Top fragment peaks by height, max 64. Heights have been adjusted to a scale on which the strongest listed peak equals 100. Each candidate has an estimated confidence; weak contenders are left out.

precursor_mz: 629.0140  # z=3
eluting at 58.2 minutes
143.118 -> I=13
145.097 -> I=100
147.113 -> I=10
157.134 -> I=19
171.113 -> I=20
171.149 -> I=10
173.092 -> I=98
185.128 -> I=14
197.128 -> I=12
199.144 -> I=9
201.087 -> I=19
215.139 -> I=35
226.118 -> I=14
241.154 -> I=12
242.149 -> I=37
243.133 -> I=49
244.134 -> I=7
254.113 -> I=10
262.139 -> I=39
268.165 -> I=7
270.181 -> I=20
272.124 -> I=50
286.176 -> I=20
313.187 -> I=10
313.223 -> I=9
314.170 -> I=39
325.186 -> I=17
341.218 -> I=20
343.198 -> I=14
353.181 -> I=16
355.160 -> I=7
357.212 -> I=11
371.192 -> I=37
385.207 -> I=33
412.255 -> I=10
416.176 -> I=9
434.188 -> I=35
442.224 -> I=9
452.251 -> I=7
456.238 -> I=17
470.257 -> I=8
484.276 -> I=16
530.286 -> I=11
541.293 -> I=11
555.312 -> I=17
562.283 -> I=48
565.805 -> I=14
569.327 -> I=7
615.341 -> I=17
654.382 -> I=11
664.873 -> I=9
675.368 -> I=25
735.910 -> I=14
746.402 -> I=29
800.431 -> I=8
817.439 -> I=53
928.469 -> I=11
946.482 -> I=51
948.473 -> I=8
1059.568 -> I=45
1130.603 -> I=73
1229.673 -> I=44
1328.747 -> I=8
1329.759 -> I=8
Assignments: int AV-CO = 143.12 | a2 = 145.10 | y1 = 147.11 | int AI-CO = 157.13 | int AV = 171.11 | int VV-CO = 171.15 | b2 = 173.09 | int AI = 185.13 | int VV = 199.14 | int EA = 201.09 | int IE-CO = 215.14 | int AAV = 242.15 | int IE = 243.13 | int EAA-H2O = 254.11 | y2 = 262.14 | b3-H2O = 268.17 | int AVV = 270.18 | int EAA = 272.12 | b3 = 286.18 | int AVK[Methyl] = 313.22 | int AIE = 314.17 | int AAVV = 341.22 | int EAAV = 371.19 | int AIEA = 385.21 | y4-H2O = 416.18 | y4 = 434.19 | y10^2+ = 530.29 | y11^2+ = 565.81 | y12^2+ = 615.34 | y13^2+ = 664.87 | y6 = 675.37 | y15^2+ = 735.91 | y7 = 746.40 | y16^2+ = 800.43 | y8 = 817.44 | y9-H2O = 928.47 | y9 = 946.48 | y10 = 1059.57 | y11 = 1130.60 | y12 = 1229.67 | y13 = 1328.75 | y13 isotope = 1329.76
Call: TAIEAAVVALEAAVK[Methyl]GDDK
Probability: 40%
Other candidates: none

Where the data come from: The proteins underwent trypsin digestion. The instrument used was Q Exactive.